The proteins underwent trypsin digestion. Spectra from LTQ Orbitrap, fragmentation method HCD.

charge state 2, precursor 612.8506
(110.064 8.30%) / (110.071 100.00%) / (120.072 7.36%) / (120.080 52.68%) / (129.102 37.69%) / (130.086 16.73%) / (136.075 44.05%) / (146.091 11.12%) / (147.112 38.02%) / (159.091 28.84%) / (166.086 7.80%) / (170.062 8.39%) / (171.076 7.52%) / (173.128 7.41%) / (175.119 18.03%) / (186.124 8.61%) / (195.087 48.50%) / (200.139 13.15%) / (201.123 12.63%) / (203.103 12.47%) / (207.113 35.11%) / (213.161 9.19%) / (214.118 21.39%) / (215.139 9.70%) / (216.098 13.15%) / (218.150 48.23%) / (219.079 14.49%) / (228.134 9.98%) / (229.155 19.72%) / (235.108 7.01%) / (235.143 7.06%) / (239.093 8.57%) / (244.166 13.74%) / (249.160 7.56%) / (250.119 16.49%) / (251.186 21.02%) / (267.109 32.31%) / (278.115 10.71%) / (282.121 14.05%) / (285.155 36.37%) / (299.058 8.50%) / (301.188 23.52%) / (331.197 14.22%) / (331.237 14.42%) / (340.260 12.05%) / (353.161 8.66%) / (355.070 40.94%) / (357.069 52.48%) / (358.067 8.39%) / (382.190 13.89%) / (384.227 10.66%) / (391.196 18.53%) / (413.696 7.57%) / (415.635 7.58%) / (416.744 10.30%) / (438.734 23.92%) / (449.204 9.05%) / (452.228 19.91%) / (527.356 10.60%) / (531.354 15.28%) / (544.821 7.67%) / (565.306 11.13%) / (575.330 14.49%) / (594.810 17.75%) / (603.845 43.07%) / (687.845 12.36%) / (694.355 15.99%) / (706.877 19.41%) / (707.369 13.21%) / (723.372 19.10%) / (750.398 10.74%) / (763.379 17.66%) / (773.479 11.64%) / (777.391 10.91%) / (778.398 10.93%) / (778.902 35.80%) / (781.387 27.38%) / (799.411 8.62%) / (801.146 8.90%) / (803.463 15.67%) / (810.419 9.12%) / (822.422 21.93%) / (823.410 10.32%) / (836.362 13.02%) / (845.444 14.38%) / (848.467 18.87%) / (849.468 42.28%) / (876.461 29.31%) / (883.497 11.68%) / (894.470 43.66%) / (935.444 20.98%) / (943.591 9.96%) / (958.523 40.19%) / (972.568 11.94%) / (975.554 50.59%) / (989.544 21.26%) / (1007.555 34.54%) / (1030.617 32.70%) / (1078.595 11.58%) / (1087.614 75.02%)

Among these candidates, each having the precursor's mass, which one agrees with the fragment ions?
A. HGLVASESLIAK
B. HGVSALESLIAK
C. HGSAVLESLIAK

Which one? C, HGSAVLESLIAK.

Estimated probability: 99%
Annotated peaks: y1 at 147.112, y2 at 218.150, y3 at 331.237, y5 at 531.354, y7 at 773.479, y9 at 943.591, y10 at 1030.617, b2 at 195.087, b3 at 282.121, b4 at 353.161, b5 at 452.228, b6 at 565.306, b7 at 694.355, b8 at 781.387, b8²⁺ at 391.196, b9 at 894.470, b10 at 1007.555, b11 at 1078.595, y1-H2O at 129.102, y1-NH3 at 130.086, y2-H2O at 200.139, y2-NH3 at 201.123, b8-H2O at 763.379, b8-H2O²⁺ at 382.190, b9-H2O at 876.461, b9-H2O²⁺ at 438.734, b10-H2O at 989.544, parent-H2O²⁺ at 603.845, GSA internal at 216.098, Imm-H at 110.071